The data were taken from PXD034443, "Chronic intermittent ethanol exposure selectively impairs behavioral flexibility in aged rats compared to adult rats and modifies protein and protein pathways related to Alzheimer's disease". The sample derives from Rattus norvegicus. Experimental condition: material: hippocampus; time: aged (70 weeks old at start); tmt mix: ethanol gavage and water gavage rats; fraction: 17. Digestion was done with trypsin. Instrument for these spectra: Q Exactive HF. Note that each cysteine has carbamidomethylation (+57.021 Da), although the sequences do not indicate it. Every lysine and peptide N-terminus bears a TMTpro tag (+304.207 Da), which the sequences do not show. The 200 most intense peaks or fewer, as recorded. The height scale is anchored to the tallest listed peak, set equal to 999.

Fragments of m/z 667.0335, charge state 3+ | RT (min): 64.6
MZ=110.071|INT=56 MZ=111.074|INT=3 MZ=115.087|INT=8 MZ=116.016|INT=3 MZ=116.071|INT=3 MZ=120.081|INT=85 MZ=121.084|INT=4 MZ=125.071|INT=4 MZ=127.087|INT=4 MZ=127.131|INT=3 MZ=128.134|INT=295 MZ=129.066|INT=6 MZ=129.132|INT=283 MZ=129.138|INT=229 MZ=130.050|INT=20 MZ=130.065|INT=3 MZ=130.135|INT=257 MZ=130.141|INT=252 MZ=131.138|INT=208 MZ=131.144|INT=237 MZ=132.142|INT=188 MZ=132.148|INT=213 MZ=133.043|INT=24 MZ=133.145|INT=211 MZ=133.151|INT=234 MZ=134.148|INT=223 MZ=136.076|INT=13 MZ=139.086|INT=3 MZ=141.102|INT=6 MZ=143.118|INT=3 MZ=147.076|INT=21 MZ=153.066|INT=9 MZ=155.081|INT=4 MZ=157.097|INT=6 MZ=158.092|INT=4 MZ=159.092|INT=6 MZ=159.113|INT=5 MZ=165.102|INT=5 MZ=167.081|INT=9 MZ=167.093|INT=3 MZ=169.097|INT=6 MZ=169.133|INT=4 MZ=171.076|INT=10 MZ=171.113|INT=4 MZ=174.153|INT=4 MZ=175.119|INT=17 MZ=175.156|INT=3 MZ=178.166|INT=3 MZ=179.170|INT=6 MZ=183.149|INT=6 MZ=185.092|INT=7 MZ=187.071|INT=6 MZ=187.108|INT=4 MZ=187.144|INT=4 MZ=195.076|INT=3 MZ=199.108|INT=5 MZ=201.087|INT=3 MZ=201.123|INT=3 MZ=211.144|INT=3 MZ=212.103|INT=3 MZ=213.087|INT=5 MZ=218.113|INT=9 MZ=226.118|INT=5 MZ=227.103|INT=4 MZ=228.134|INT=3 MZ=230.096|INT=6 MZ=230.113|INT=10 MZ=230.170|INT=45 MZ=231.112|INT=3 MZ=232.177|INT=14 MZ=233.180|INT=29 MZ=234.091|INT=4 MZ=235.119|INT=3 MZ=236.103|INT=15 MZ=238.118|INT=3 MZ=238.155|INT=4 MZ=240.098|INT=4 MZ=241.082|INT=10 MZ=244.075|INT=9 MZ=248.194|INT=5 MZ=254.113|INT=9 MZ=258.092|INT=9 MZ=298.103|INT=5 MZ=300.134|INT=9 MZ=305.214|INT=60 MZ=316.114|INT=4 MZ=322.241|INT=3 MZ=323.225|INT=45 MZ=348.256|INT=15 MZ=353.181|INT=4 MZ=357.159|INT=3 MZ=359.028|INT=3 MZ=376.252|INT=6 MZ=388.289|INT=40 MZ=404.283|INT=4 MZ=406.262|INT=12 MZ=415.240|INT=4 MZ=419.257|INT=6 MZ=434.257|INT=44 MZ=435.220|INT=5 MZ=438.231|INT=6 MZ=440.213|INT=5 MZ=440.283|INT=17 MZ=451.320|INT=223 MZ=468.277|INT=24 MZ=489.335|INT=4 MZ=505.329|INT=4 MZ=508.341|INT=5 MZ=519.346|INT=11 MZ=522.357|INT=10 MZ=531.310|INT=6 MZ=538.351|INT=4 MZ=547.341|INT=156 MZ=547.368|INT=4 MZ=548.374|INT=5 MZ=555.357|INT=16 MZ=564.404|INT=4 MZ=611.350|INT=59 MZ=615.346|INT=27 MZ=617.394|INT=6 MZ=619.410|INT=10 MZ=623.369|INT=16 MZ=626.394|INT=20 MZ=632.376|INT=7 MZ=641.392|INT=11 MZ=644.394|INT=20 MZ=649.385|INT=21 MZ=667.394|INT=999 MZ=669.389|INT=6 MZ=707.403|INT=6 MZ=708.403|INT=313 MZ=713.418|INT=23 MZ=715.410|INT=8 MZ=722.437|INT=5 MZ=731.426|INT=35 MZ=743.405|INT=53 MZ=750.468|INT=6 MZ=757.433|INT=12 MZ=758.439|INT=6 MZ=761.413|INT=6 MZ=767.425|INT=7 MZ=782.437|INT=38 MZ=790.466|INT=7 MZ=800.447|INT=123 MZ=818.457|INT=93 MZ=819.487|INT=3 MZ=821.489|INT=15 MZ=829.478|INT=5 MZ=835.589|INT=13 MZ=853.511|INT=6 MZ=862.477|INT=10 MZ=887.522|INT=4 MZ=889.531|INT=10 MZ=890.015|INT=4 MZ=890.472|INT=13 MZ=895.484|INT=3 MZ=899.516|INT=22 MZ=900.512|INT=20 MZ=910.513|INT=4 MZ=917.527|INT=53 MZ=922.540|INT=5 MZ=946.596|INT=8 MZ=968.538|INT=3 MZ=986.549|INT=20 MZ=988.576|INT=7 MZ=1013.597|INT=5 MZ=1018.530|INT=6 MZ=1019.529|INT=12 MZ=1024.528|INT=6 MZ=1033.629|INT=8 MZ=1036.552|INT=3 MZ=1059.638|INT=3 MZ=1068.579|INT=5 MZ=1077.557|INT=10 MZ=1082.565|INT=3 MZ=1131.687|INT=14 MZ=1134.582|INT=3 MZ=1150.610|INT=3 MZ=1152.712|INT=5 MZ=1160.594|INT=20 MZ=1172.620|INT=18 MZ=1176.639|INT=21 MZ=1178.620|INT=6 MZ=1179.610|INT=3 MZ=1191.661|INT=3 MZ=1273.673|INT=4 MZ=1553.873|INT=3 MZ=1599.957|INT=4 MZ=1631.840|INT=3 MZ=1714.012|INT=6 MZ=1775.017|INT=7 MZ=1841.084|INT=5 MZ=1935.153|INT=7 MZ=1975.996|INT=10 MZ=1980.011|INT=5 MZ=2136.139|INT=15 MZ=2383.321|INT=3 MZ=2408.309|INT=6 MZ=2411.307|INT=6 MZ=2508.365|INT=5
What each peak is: y1 451.320 | y2 611.350 | y3 708.403 | y4 821.489 | y5 922.540 | y6 1082.565 | b1 434.257 | b2 547.341 | b3 644.394 | b4 731.426 | b5 818.457 | b6 917.527 | b7 1077.557 | b4-H2O 713.418 | b5-H2O 800.447 | b6-H2O 899.516 | b8-H2O 1160.594 | b9-H2O 1273.673 | a1 406.262 | a2 519.346 | a5 790.466 | a6 889.531 | PS-CO internal 157.097 | SV-CO internal 159.113 | PS-H2O internal 167.081 | SV-H2O internal 169.097 | IP-CO internal 183.149 | PS internal 185.092 | SV internal 187.108 | IP internal 211.144 | PC-CO internal 230.096 | PC internal 258.092 | immonium C(cam) 133.043 | tag ion 305.214 | reporter 127.131 | reporter 128.134 | reporter 129.132 | reporter 129.138 | reporter 130.135 | reporter 130.141 | reporter 131.138 | reporter 131.144 | reporter 132.142 | reporter 132.148 | reporter 133.145 | reporter 133.151 | reporter 134.148 | b6-H2O 13C 900.512
Best hit: EIPSSVCTLPCK
Estimated confidence: 99%
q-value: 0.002
Order not fixed by the main ion series: none